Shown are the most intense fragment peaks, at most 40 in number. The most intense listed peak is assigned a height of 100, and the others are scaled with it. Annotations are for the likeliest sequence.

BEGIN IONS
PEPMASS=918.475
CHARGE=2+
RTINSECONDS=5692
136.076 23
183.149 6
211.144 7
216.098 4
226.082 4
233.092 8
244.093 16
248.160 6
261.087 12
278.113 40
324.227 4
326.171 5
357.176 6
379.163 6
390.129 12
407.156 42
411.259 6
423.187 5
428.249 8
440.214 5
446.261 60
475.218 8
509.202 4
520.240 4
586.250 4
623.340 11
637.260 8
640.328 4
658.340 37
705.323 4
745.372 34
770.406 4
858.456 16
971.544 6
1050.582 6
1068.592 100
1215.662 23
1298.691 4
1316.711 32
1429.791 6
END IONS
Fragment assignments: y10 (1068.592) | y4 (446.261) | b3 (407.156) | b2 (278.113) | y6 (658.340) | y7 (745.372) | y12 (1316.711) | imm. Y (136.076) | y11 (1215.662) | internal NE (244.093) | y8 (858.456) | b2-NH3 (261.087) | b3-NH3 (390.129) | internal PILSPD (623.340) | y4-H2O (428.249) | internal PI (211.144) | y13 (1429.791) | a3 (379.163) | internal PILS (411.259) | y10-H2O (1050.582) | y2 (248.160) | y9 (971.544) | internal NEI (357.176) | internal PI-CO (183.149) | internal NE-H2O (226.082) | internal PIL (324.227) | b4 (520.240) | internal NE-CO (216.098) | y6-H2O (640.328) | y12-H2O (1298.691)
Proposed sequence: YNEITFPILSPDPTTK 99%
PTMs: none; Explained intensity: 91%; Cleavages seen: 11 of 15; Taxon: Cajanus cajan; Observed mass: 1834.935 Da; Order not shown by the fragments: Y1-N2, P11-D12, P13-T14, T15-K16

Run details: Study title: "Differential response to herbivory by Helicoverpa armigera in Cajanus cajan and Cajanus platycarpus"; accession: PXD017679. Taxonomy: Cajanus cajan. Leaf protein extraction, FASP digestion with trypsin, C18 stage-tip cleanup, LC-MS/MS on Q Exactive HF. The sample: material: leaf. Peptides were produced with trypsin as the protease. Instrument | Q Exactive HF.